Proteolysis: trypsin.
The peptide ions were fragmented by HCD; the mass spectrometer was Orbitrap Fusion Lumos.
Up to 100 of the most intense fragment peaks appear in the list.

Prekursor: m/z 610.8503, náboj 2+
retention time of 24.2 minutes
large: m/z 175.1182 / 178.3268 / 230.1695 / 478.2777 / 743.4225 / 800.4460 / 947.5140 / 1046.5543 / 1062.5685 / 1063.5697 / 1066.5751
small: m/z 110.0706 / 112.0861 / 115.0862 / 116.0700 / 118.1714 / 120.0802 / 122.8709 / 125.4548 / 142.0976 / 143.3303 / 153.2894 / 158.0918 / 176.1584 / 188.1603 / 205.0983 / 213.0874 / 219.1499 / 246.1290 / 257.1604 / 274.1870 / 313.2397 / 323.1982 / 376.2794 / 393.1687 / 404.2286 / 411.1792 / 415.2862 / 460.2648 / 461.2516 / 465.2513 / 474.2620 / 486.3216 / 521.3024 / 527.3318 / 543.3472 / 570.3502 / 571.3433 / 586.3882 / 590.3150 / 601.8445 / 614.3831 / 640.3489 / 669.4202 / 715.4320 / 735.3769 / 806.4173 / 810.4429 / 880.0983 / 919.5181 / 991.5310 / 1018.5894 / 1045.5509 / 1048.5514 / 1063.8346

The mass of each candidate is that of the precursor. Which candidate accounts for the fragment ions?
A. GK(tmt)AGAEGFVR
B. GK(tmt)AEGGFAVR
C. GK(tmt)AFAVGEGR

Selected: A, GK(tmt)AGAEGFVR.

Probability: 99%
What each peak is: 175.12: y1; 274.19: y2; 478.28: y4; 735.38: y7; 806.42: y8; 415.29: b2; 486.32: b3; 543.35: b4; 614.38: b5; 743.42: b6; 800.45: b7; 947.51: b8; 474.26: b8(2+); 158.09: y1-NH3; 257.16: y2-NH3; 404.23: y3-NH3; 460.26: y4-H2O; 461.25: y4-NH3; 465.25: b8-H2O(2+); 586.39: a5; 715.43: a6; 919.52: a8; 601.84: precursor-H2O(2+); 112.09: R-NH3 immonium; 120.08: F immonium; 230.17: cleaved tag